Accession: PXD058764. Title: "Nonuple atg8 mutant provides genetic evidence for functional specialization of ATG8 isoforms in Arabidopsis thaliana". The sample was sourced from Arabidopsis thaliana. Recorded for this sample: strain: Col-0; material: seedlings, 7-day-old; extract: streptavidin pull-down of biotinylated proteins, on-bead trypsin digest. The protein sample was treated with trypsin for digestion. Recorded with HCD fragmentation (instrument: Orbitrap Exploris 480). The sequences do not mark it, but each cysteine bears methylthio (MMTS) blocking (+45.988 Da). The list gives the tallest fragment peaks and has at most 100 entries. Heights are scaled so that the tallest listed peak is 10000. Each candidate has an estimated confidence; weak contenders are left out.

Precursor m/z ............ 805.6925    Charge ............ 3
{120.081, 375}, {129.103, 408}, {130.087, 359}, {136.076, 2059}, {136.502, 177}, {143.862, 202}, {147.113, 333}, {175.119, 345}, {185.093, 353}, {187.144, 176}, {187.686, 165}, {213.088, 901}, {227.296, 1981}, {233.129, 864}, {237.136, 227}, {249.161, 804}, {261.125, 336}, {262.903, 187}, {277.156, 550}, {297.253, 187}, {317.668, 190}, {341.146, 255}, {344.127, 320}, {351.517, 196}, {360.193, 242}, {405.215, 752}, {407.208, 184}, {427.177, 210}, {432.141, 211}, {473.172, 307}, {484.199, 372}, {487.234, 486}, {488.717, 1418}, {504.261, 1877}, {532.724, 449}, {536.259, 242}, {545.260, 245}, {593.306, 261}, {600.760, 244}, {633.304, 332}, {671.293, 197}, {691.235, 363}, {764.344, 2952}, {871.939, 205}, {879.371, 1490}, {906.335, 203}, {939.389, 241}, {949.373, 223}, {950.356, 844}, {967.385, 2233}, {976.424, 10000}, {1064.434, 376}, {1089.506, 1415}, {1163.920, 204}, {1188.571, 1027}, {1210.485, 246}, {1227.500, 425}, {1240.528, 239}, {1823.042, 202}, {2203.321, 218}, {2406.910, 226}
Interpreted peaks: 175.119 y1 | 407.208 y3 | 504.261 y4 | 633.304 y5 | 764.344 y6 | 879.371 y7 | 976.424 y8 | 488.717 y8 2+ | 1089.506 y9 | 545.260 y9 2+ | 1188.571 y10 | 277.156 b2 | 405.215 b3 | 536.259 b4 | 967.385 b8 | 1064.434 b9 | 1227.500 b10 | 487.234 y4-NH3 | 949.373 b8-H2O | 950.356 b8-NH3 | 1210.485 b10-NH3 | 249.161 a2 | 939.389 a8 | 185.093 internal PD-CO | 213.088 internal PD | 233.129 internal PY-CO | 261.125 internal PY | 344.127 internal PDM | 360.193 internal PYV | 432.141 internal SDDN | 473.172 internal PDME | 136.076 Imm-Y
Peptide matches: {"YLQMSDDNPYVIPDMEPTMR": "99%"}
Modified residues: none
Formula: C104H159N25O35S3
Calculated monoisotopic mass: 2414.0593 Da
Precursor error: -1.5 ppm
Bond coverage: 14 of 19
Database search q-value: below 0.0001
Precursor neutral mass: 2414.056 Da